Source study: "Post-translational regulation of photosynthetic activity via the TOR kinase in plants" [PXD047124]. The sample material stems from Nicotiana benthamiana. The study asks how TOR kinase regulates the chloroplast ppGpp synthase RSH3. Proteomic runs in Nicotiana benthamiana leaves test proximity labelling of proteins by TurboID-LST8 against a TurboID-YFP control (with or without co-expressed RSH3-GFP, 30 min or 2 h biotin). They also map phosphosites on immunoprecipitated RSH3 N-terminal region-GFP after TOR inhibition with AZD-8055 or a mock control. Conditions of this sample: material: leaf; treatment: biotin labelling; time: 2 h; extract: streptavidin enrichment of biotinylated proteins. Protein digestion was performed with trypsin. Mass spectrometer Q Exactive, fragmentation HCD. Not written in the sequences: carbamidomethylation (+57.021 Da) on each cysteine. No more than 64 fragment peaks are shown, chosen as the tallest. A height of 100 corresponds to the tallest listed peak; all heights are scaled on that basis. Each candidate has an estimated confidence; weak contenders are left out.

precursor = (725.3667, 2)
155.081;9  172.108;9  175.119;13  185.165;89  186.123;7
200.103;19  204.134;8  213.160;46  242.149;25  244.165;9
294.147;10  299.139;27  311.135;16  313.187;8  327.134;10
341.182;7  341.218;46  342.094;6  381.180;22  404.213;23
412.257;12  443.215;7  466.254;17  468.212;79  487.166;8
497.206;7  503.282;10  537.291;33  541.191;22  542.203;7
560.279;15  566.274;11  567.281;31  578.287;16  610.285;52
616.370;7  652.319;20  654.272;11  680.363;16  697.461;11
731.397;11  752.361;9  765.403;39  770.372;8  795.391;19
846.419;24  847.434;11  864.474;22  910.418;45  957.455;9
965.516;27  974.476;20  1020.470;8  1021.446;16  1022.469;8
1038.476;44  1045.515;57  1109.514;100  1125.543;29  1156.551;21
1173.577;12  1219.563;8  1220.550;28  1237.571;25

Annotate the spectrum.
172.11 int QA-CO
185.17 a2
200.10 int QA
213.16 b2
242.15 int LQ
294.15 y2
313.19 int LQA
341.22 b3
381.18 y3
404.21 y4-CH4SO
412.26 b4
443.22 int DDLV
468.21 y4
503.28 y5-CH4SO
567.28 y5
610.29 y11-H2O^2
616.37 y6-CH4SO
680.36 y6
731.40 y7-CH4SO
752.36 b7-H2O
770.37 b7
795.39 y7
846.42 y8-CH4SO
910.42 y8
974.48 y9-CH4SO
1020.47 y9-H2O
1021.45 y9-NH3
1038.48 y9
1045.52 y10-CH4SO
1109.51 y10
1173.58 y11-CH4SO
1219.56 y11-H2O
1220.55 y11-NH3
1237.57 y11

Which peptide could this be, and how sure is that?
- VLQAQDDLVSSM(+15.99)K (confidence 99%)

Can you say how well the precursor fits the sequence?
The theoretical value, m/z 725.3663, yields a relative error of +0.5 ppm.

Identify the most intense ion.
The ion observed at m/z 1109.514 is y10. It represents the last 10 residues (AQDDLVSSMK), charge 1+.

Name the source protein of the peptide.
V-type proton ATPase subunit E-like (LOC104236705, A0A1U7XH68, Nicotiana sylvestris), residues 81 to 93 (other genes whose proteins hold it: 1).